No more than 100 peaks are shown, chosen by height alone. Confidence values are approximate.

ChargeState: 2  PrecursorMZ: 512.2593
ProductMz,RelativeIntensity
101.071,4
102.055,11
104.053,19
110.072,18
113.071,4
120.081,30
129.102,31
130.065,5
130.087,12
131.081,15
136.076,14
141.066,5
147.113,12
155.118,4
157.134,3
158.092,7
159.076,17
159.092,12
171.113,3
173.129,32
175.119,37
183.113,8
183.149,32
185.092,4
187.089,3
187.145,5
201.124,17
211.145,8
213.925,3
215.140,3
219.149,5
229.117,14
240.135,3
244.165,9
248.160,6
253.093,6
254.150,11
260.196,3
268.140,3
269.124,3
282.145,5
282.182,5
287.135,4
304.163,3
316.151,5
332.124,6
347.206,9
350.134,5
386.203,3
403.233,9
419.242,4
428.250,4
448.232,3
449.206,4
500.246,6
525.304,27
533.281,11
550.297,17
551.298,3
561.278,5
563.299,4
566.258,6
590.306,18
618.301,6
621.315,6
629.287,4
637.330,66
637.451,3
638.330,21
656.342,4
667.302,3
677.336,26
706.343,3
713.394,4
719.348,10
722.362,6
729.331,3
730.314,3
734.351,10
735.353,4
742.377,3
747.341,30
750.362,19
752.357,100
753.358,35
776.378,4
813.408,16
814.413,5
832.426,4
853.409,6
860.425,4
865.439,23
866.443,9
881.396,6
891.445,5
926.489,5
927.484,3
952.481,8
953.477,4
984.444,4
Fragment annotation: 102.055 -> imm. E; 120.081 -> imm. F; 131.081 -> a2; 141.066 -> b2-H2O; 158.092 -> y1-NH3; 159.076 -> b2; 175.119 -> y1; 244.165 -> a3; 254.150 -> b3-H2O; 287.135 -> y2-NH3; 304.163 -> y2; 316.151 -> int SID; 332.124 -> int DSF-H2O; 350.134 -> int DSF; 386.203 -> y3-NH3; 403.233 -> y3; 449.206 -> int DSFV; 533.281 -> y4-NH3; 550.297 -> y4; 551.298 -> y4 13C; 637.330 -> y5; 638.330 -> y5 13C; 734.351 -> y6-H2O; 735.353 -> y6-H2O 13C; 752.357 -> y6; 753.358 -> y6 13C; 865.439 -> y7; 866.443 -> y7 13C; 952.481 -> y8; 953.477 -> y8 13C
Best hit: ASIDSFVER
Reliability: almost certain
Modified residues: none; Formula: C44H70N12O16; Calculated monoisotopic mass: 1022.5033 Da; Error: +0.8 ppm; Backbone bonds with an ion: 8 of 8; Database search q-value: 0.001; Source protein: Uncharacterized protein (DPMN_084086, A0A9D4BI99); Observed mass: 1022.504 Da
Another precursor seems to contribute: QRFEGELSGWTAR (3+, m/z 512.92): 347.206 -> y3; 561.278 -> b4; 590.306 -> y5; 618.301 -> b5; 677.336 -> y6; 747.341 -> b6; 860.425 -> b7

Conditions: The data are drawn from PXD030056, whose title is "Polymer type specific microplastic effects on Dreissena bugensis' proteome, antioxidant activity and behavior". Sample: Dreissena rostriformis bugensis. Recorded for this sample: material: digestive gland. The digest was prepared with trypsin. MS instrument: Q Exactive HF-X.